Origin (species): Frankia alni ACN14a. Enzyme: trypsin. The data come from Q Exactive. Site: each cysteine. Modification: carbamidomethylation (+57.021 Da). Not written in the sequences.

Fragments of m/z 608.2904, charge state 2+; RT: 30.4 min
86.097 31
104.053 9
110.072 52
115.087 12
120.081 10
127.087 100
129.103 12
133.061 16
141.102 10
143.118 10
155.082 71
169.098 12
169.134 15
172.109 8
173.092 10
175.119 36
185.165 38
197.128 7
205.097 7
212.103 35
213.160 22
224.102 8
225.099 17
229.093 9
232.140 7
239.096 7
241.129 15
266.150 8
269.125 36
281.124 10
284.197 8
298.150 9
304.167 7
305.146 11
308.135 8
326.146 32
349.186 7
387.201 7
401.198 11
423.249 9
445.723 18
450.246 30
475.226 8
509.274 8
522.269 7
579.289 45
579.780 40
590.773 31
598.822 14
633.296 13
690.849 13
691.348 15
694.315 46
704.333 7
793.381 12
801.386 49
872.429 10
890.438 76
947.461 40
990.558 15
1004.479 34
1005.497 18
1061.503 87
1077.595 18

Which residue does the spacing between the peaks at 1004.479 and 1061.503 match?
A residue mass of 57.021, that of glycine (G), matches the observed gap of 57.024.

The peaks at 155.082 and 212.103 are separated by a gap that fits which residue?
Subtraction gives 57.021, which matches the residue mass of glycine (G) (57.021).

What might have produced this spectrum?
{"GPGGGPVDEGAFR": "99%"}

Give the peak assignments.
120.08  F immonium
127.09  a2
155.08  b2
169.13  internal-PV-CO
175.12  y1
197.13  internal-PV
212.10  b3
241.13  a4
269.13  b4
298.15  a5
308.14  b5-H2O
326.15  b5
445.72  y8++
450.25  y4
522.27  b7
579.29  y5
579.78  y12++
694.32  y6
793.38  y7
872.43  y8-H2O
890.44  y8
947.46  y9
1004.48  y10
1061.50  y11

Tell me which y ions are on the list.
y1, y4, y5, y6, y7, y8, y9, y10, y11 and y12.